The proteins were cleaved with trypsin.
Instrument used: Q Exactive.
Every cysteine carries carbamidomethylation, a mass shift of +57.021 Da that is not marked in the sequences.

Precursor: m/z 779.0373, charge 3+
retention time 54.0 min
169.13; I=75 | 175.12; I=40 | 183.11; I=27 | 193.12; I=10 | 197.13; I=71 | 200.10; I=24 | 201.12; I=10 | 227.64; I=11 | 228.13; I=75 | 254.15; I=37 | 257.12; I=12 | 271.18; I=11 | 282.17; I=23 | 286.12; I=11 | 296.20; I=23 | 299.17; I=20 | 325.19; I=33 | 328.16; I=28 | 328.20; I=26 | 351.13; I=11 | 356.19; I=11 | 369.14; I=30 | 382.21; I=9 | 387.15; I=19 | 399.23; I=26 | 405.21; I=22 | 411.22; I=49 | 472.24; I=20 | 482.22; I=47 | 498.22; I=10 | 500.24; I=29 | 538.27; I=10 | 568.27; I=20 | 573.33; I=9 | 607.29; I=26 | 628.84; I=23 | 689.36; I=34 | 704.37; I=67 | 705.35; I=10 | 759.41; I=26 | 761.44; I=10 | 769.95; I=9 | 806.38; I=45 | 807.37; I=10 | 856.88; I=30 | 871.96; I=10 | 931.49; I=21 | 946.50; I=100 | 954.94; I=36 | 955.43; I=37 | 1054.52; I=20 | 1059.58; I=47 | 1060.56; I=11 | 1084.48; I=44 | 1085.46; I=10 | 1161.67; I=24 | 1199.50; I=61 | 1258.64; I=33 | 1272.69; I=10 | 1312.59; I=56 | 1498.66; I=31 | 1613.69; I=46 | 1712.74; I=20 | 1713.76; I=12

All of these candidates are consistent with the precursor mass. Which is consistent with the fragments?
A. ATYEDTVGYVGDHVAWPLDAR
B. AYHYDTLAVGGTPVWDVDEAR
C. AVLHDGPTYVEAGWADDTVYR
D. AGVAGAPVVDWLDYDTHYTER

D
Matched ions (b and y): 1 for A, 1 for B, 1 for C and 14 for D.

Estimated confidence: almost certain
Fragment assignments:
b3 228.13
y9 1199.50
y10 1312.59
PVVD internal 411.22
y12 1613.69
y6 806.38
y8 1084.48
y1 175.12
y15++ 954.94
GAPV internal 325.19
y11 1498.66
y13++ 856.88
a5 328.20
AGA internal 200.10
PVV internal 296.20
y3 405.21
y4 568.27
b4 299.17
a4 271.18
b5 356.19